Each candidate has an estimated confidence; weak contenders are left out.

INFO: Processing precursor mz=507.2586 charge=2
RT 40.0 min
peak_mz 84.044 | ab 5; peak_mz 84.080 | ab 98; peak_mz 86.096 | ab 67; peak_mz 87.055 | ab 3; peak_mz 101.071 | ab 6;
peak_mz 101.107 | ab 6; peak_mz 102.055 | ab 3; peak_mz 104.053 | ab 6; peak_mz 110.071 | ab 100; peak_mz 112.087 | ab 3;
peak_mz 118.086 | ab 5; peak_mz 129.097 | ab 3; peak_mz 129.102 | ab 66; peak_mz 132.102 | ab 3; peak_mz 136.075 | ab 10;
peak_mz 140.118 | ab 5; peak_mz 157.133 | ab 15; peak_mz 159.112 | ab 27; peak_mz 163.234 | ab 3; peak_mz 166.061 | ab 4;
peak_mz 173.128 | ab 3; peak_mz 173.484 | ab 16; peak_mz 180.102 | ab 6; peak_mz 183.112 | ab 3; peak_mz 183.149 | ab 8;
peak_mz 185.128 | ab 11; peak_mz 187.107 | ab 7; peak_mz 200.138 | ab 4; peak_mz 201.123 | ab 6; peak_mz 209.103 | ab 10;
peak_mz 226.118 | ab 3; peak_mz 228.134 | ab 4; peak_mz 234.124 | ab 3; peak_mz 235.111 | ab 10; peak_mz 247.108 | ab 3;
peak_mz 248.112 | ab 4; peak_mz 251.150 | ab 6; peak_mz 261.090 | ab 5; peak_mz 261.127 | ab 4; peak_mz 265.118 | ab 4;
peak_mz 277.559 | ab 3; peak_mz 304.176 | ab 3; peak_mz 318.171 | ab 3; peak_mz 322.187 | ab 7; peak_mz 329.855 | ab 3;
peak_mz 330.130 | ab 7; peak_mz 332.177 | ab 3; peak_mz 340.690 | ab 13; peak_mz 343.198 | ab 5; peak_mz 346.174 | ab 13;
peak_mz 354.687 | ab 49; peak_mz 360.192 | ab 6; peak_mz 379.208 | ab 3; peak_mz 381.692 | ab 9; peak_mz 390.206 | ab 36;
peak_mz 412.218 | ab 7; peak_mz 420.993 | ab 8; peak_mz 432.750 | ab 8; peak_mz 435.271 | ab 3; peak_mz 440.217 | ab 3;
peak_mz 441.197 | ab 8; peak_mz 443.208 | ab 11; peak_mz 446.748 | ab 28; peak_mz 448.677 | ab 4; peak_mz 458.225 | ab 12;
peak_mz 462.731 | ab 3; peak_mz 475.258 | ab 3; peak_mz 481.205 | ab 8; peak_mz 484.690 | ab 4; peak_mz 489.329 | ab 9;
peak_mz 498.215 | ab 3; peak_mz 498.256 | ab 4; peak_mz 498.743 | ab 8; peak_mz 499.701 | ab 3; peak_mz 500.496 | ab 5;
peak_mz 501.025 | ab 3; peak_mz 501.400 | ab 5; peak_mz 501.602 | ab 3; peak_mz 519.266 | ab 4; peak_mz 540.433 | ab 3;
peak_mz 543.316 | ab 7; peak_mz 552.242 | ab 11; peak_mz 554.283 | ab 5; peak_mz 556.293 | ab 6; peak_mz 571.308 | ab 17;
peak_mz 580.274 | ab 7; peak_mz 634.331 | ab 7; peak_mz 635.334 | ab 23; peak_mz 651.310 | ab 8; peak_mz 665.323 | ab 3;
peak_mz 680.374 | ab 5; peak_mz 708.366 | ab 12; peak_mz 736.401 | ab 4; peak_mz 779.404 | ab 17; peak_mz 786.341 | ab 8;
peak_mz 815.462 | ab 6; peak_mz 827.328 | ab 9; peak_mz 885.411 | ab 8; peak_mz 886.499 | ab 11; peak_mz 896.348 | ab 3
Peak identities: {"y2 +IC": 235.11, "y4 +HA": 443.21, "y5 +I": 556.29, "y7 +DD": 786.34, "y8 +V": 885.41, "b3 +KVD": 343.20, "b4 +D": 458.23, "b5 +I": 571.31, "b6 +H": 708.37, "b6(2+)": 354.69, "b7 +A": 779.40, "b7(2+)": 390.21, "b8(2+) +I": 446.75, "b4-H2O": 440.22, "b4-NH3": 441.20, "b5-NH3": 554.28, "b6-NH3(2+)": 346.17, "b7-NH3(2+)": 381.69, "a1": 101.11, "a5": 543.32, "a6": 680.37, "p-H2O(2+)": 498.26, "p-NH3(2+)": 498.74, "int. AI-CO": 157.13, "int. AI": 185.13, "int. HA": 209.10, "int. IH": 251.15, "int. IHA": 322.19, "int. VDD": 330.13, "int. IHAI": 435.27, "int. DDIH": 481.21, "K-NH3 immonium": 84.08, "L/I immonium": 86.10, "H immonium": 110.07}
Suggested sequence: KVDDIHAIC
Est. probability: 0.99
Mods: none; Calculated mass: 1012.5012 Da; Bond coverage: 8 of 8; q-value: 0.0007; Protein: Rac GTPase-activating protein 1 (RACGAP1, Q9H0H5); Order not shown by the fragments: none

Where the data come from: The sample derives from Homo sapiens. Sample conditions: run type: fraction series; strain: SK-N-MC expressing HLA-A*02:01; material: cells; health: Ewing sarcoma; treatment: interferon gamma; dose: 100 IU/mL; time: 24 h; extract: HLA class I peptides (bb7.2 immunoprecipitation); fraction: 5. There was no protease digestion in this experiment. Fragment spectra were generated by HCD and measured on Orbitrap Fusion.